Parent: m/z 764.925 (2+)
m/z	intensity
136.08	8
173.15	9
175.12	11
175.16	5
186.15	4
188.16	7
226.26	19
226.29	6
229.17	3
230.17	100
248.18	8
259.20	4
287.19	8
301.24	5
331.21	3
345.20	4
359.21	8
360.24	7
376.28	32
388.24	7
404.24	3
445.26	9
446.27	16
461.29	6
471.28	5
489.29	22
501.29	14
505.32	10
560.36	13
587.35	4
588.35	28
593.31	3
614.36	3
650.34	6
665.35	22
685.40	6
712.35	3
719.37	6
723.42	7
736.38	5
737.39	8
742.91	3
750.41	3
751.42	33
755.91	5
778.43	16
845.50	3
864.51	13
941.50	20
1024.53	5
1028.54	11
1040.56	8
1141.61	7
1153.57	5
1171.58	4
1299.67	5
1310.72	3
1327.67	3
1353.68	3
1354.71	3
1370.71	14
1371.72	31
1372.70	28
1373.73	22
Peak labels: 376.28 [y1 +K(tmt)], 505.32 [y2 +E], 665.35 [y3 +C(cam)], 778.43 [y4 +L], 941.50 [y5 +Y], 1040.56 [y6 +V], 1141.61 [y7 +T], 287.19 [b1 +(tmt)-G], 388.24 [b2 +T], 489.29 [b3 +T], 588.35 [b4 +V], 751.42 [b5 +Y], 864.51 [b6 +L], 1024.53 [b7 +C(cam)], 1153.57 [b8 +E], 471.28 [b3-H2O], 259.20 [a1], 360.24 [a2], 461.29 [a3], 560.36 [a4], 723.42 [a5], 136.08 [imm. Y], 230.17 [intact tag]
Candidate peptides: {"(tmt)-GTTVYLC(cam)EK(tmt)": "almost certain, 99%"}
Mods: a TMT 6/10/11-plex tag on the N-terminus, carbamidomethylation on C7 and a TMT 6/10/11-plex tag on K9
Molecular formula: C62[13C]8H115N13[15N]2O20S
Explained intensity: 55%
Backbone bonds with an ion: 8 of 8
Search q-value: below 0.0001
Source protein: Exosome complex exonuclease RRP44 (DIS3, Q9Y2L1)
Protein positions: 527-535
Species: Homo sapiens

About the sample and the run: The sample material stems from Homo sapiens. Sample details: strain: SaOS-2; material: osteosarcoma cells; tmt mix: MST4 overexpression and empty vector control, three replicates each. For digestion, trypsin was used. Note that the data were acquired on Orbitrap Fusion with HCD fragmentation.